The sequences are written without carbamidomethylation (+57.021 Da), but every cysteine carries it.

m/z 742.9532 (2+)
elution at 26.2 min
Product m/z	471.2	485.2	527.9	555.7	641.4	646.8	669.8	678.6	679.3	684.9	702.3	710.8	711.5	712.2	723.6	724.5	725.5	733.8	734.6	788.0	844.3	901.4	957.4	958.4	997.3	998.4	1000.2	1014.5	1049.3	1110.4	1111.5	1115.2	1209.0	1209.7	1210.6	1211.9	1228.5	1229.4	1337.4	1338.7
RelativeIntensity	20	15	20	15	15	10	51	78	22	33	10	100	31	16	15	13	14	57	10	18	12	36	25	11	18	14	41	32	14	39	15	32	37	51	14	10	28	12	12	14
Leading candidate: KKIDVLM[+15.9949]LGPQVK
Certainty: 0.99
Could also be: none found
PTMs: oxidation on M7; Matched intensity: 52%; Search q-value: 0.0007; Measured neutral mass: 1483.892 Da; Order not fixed by the main ion series: P10-V12
Labelled peaks:
y4: 471.2
b4: 485.2
y5: 527.9
y6: 641.4
b12^2 or y12-H2O^2: 669.8
y12^2: 678.6
b6-H2O: 679.3
p-H2O^2: 733.8
y7: 788.0
b7: 844.3
y8: 901.4
b8: 957.4
b8 M+1: 958.4
y9: 1000.2
b9: 1014.5
y10: 1115.2
y11: 1228.5
y11 M+1: 1229.4
b12: 1338.7

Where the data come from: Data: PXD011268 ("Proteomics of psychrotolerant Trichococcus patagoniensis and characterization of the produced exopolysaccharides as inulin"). Taxonomy: Trichococcus patagoniensis. Recorded for this sample: strain: DSM 18806T; material: cells; treatment: growth at 0 °C; extract: French press lysate, in-gel tryptic digest; fraction: gel slice d. Proteins were digested with trypsin. Tandem mass spectra were obtained on LTQ Orbitrap by means of CID fragmentation. Low-resolution MS/MS; allow 0.5 m/z on fragment masses.